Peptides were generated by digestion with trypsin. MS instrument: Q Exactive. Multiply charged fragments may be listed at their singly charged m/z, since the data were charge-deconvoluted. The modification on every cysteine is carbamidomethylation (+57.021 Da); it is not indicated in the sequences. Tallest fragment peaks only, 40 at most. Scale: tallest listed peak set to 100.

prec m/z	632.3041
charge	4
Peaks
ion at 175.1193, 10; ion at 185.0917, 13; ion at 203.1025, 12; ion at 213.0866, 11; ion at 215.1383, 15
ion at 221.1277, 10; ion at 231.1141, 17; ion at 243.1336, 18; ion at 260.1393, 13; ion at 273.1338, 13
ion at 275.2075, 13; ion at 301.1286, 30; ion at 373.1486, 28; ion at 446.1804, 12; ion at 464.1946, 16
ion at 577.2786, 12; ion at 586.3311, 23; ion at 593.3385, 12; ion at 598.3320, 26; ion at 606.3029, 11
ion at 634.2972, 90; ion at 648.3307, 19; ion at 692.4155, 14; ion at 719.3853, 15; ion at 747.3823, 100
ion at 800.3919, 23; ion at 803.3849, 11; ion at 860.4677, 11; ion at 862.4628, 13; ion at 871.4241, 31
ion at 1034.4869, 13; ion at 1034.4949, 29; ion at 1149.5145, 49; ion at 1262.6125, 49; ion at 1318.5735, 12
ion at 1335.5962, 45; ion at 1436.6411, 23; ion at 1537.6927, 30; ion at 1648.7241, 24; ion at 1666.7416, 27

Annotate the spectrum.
{"y2": 275.2075, "y5": 598.3320, "y7": 800.3919, "y8": 871.4241, "y9": 1034.4869, "y10": 1149.5145, "y11": 1335.5962, "y12": 1436.6411, "y13": 1537.6927, "y14": 1666.7416, "b2": 301.1286, "b3": 464.1946, "b4": 577.2786, "b5": 634.2972, "b6": 747.3823, "b7": 860.4677, "y11-NH3": 1318.5735, "y14-H2O": 1648.7241, "b3-H2O": 446.1804, "a2": 273.1338, "a5": 606.3029, "a6": 719.3853, "int. TT-H2O": 185.0917, "int. TT": 203.1025, "int. IE-CO": 215.1383, "int. IE": 243.1336}

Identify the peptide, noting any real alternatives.
HYYIGIIETTWDYASDHGEKK
Certainty: 99%

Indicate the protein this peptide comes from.
Ceruloplasmin (CP, P00450), residues 23 to 43.

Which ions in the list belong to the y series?
y2, y5, y7, y8, y9, y10, y11, y12, y13 and y14.

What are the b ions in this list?
b2, b3, b4, b5, b6 and b7.